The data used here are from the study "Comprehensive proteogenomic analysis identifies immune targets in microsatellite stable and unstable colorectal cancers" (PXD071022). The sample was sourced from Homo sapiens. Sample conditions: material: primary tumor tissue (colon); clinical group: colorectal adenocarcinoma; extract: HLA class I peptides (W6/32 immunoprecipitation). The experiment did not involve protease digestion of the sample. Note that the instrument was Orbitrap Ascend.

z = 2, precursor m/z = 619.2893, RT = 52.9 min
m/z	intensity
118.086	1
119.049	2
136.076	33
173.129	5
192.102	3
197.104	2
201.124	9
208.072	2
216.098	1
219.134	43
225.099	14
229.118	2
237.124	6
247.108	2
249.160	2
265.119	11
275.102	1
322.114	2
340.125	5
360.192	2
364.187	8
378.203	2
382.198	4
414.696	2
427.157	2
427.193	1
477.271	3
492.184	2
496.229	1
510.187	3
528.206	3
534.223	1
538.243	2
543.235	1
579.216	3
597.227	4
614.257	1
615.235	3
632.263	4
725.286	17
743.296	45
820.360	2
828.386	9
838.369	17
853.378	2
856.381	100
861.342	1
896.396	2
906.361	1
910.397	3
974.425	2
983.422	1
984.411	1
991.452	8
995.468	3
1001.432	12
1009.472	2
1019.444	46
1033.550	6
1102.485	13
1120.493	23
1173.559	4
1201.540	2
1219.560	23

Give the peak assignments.
mz,ion
118.09,y1 +V
219.13,y2 +T
382.20,y3 +Y
225.10,b2 +SH
340.13,b3 +D
427.16,b4 +S
528.21,b5 +T
615.24,b6 +S
743.30,b7 +Q
856.38,b8 +L
1019.44,b9 +Y
1120.49,b10 +T
201.12,y2-H2O
364.19,y3-H2O
477.27,y4-H2O
995.47,y9-H2O
322.11,b3-H2O
597.23,b6-H2O
725.29,b7-H2O
838.37,b8-H2O
1001.43,b9-H2O
1102.49,b10-H2O
197.10,a2
828.39,a8
991.45,a9
216.10,int. SQ
237.12,int. YT-CO
247.11,int. YT-H2O
265.12,int. YT
360.19,int. LYT-H2O
378.20,int. LYT
136.08,immonium Y

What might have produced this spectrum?
SHDSTSQLYTV, probability 99%